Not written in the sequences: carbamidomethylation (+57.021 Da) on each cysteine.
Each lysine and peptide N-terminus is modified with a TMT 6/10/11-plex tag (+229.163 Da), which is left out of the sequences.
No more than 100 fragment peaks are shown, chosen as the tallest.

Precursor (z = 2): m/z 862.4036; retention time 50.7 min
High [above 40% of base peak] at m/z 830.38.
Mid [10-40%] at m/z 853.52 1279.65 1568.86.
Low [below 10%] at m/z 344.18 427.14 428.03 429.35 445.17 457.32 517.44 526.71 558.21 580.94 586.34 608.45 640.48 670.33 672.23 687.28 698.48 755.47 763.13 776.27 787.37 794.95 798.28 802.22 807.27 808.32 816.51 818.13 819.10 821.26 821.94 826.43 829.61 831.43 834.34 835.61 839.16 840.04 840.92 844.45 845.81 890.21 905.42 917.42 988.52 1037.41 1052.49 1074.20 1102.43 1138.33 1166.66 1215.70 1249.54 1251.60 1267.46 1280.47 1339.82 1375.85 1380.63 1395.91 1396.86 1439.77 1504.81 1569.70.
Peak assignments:
mz,ion
445.17,y3 +CEH
558.21,y4 +I
672.23,y5 +N
1138.33,y9
344.18,b1 +N
457.32,b2 +I
586.34,b3 +E
687.28,b4 +T
834.34,b5 +F
905.42,b6 +A
1052.49,b7 +M(ox)
1166.66,b8 +N
1279.65,b9 +I
1439.77,b10 +C
1568.86,b11 +E
670.33,b4-NH3
853.52,precursor-H2O^2
1280.47,b9 13C
1569.70,b11 13C
Ranked matches:
#1 NIETFAM(ox)NICEH [99%]
Calculated mass: 1722.7908 Da
Bonds covered: 11 of 11
Residues whose order the peaks leave open: none

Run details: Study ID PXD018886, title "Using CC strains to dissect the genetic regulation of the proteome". Sample source (organism): Mus musculus. Liver proteomes from male and female mice of 58 Collaborative Cross inbred strains were profiled to study genetic and sex regulation of protein abundance and map protein QTLs. Samples were multiplexed in twelve TMT11plex sets with a pooled reference channel, each fractionated before LC-MS/MS. Conditions of this sample: material: liver; strain: Collaborative Cross inbred strains (mixed); mixed: 10 Collaborative Cross mice of both sexes plus pooled reference channel. For digestion, trypsin was used. Peptides were fragmented with CID and the spectra were recorded on Orbitrap Fusion Lumos. Low-resolution MS/MS; allow 0.5 m/z on fragment masses.